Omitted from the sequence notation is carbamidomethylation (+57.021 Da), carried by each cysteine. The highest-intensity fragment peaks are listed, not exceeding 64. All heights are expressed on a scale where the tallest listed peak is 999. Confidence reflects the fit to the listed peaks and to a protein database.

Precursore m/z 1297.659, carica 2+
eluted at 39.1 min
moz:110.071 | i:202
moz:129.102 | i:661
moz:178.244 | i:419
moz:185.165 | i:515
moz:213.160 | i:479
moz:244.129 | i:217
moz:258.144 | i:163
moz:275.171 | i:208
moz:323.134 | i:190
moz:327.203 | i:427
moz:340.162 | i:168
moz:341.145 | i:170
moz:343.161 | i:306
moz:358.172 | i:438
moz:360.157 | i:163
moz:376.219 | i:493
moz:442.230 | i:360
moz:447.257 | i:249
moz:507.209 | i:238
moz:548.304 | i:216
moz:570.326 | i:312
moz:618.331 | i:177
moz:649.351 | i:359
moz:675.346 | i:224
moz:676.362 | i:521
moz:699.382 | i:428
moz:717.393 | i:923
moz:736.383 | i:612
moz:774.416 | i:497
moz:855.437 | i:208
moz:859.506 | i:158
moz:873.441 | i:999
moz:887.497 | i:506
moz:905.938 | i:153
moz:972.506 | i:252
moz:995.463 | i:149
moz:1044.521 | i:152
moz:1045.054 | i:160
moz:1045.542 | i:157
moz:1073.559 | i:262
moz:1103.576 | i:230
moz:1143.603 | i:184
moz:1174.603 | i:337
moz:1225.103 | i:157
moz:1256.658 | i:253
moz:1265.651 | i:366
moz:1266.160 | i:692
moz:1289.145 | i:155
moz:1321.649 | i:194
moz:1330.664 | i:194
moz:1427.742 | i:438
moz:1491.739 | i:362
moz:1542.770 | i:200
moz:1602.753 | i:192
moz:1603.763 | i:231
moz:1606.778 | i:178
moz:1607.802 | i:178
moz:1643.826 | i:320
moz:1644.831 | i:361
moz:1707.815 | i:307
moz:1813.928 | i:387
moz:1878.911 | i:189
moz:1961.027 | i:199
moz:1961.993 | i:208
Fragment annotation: 275.171 y2, 376.219 y3, 447.257 y4, 548.304 y5, 649.351 y6, 736.383 y7, 873.441 y8, 972.506 y9, 1073.559 y10, 1174.603 y11, 1321.649 y12, 1491.739 y14, 1606.778 y15, 1707.815 y16, 213.160 b2, 327.203 b3, 442.230 b4, 570.326 b5, 717.393 b6, 774.416 b7, 887.497 b8, 1103.576 b10, 129.102 y1-H2O, 258.144 y2-NH3, 855.437 y8-H2O, 1427.742 y14-CH4SO, 1542.770 y15-CH4SO, 1643.826 y16-CH4SO, 1813.928 y18-CH4SO, 699.382 b6-H2O, 1256.658 b12-NH3, 185.165 a2, 859.506 a8, 1289.145 prec-NH3++, 244.129 int(DK), 343.161 int(LND), 358.172 int(NDK), 110.071 imm. H, 1644.831 y16-CH4SO isotope
Top hit: VLNDKFGITDGLM[Oxidation]TTVHSTTATQK (99%)
PTMs: oxidation on M13 | Elemental formula: C111H184N30O39S | Monoisotopic mass: 2593.3058 Da | Backbone bonds with an ion: 20 of 23

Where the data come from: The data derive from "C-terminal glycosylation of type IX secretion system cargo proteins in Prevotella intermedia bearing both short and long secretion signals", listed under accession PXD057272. Sample source (organism): Prevotella intermedia ATCC 25611 = DSM 20706. Recorded for this sample: strain: ATCC 25611; medium: brain-heart infusion and tryptic soy broth with hemin, vitamin K and cysteine; time: 24 h growth. Digestion: trypsin. Source instrument: Orbitrap Fusion Lumos.